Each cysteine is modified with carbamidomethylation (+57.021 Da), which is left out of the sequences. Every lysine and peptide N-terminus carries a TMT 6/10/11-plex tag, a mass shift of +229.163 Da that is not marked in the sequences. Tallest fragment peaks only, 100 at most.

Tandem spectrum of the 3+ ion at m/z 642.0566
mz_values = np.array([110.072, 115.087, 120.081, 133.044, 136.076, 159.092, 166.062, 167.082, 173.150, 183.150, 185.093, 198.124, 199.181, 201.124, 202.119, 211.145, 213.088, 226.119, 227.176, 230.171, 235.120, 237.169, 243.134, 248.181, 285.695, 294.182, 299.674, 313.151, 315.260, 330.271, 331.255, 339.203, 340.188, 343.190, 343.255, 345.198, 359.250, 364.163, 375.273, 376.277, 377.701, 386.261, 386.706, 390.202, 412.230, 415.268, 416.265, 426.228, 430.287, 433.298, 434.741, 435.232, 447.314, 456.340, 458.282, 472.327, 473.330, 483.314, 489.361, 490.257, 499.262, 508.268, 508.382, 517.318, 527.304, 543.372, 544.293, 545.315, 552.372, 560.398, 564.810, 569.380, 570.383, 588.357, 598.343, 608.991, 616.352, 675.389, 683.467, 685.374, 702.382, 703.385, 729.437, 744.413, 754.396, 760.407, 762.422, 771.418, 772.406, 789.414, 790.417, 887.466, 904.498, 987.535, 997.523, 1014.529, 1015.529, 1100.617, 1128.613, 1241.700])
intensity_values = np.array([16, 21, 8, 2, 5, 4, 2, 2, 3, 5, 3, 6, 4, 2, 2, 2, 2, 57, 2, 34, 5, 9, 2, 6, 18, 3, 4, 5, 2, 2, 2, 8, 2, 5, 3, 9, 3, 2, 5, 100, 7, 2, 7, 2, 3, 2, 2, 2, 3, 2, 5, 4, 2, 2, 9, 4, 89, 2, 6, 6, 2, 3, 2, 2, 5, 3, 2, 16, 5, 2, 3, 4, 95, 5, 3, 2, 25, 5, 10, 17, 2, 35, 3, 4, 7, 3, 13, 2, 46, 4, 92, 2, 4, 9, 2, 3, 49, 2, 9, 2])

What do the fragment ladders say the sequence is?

From precursor m/z 642.0566 and charge 3+, the neutral mass comes to 1923.148 Da.

Starting from water plus a proton (19.018), the y series reads from the C-terminus:
y1 376.277: +357.259 = K(+229.16)
y2 473.330: +97.053 = P
y3 570.383: +97.053 = P
y4 683.467: +113.084 = L/I
Remainder from the last y ion to MH+: 1240.69 = a gap, not read here

Here is the b series, read from the N-terminus and starting from a proton (1.007):
b1 345.198: +344.191 = possibly D, after taking off the terminal +229.16
b2 458.282: +113.084 = L/I
b3 545.315: +87.033 = S
b4 616.352: +71.037 = A
b5 703.385: +87.033 = S
b6 790.417: +87.032 = S
b7 887.466: +97.049 = P
b8 1015.529: +128.063 = Q
b9 1128.613: +113.084 = L/I
b10 1241.700: +113.087 = L/I

From these steps alone: [344.191 Da]LSASSPQLLLPPK. L = Leu or Ile.

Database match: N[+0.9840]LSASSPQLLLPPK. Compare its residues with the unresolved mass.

344.191 Da is [+229.1629]-N[+0.9840], whose residues add up to 344.190.
The whole peptide comes to 1923.145 Da, against 1923.148 measured.

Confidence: firm, 99%
Peak labels: 167.082 int SP-H2O, 183.150 int LP-CO, 185.093 int SP, 198.124 int PQ-CO, 199.181 int LL-CO, 201.124 int LS, 211.145 int LP, 226.119 int PQ, 227.176 int LL, 230.171 cleaved tag, 237.169 y2²⁺, 285.695 y3²⁺, 313.151 int SPQ, 339.203 int PQL, 345.198 b1, 359.250 y1-NH3, 376.277 y1, 430.287 a2, 458.282 b2, 473.330 y2, 517.318 a3, 527.304 b3-H2O, 545.315 b3, 552.372 y3-H2O, 570.383 y3, 588.357 a4, 598.343 b4-H2O, 616.352 b4, 675.389 a5, 683.467 y4, 685.374 b5-H2O, 703.385 b5, 762.422 a6, 772.406 b6-H2O, 790.417 b6, 887.466 b7, 987.535 a8, 997.523 b8-H2O, 1015.529 b8, 1100.617 a9, 1128.613 b9, 1241.700 b10